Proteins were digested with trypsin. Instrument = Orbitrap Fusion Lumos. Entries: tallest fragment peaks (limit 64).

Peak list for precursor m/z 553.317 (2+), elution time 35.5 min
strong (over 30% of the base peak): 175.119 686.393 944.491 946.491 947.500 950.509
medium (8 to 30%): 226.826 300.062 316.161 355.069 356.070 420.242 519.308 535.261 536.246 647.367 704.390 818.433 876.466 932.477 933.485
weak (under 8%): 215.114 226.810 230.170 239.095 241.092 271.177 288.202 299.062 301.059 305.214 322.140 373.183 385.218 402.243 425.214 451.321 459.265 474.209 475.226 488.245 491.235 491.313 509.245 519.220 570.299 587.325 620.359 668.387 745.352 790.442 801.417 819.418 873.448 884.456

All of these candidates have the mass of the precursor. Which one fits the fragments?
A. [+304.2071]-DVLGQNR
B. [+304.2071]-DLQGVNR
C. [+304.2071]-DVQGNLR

Option C: [+304.2071]-DVQGNLR.

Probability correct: 99%
What each peak is:
* 686.393 = y6+
* 175.119 = y1+
* 420.242 = b1+
* 818.433 = b5+
* 519.308 = b2+
* 647.367 = b3+
* 704.390 = b4+
* 385.218 = y3-NH3+
* 271.177 = y2-NH3+
* 587.325 = y5+
* 570.299 = y5-NH3+
* 459.265 = y4+
* 305.214 = tag ion
* 288.202 = y2+
* 491.313 = a2+
* 402.243 = y3+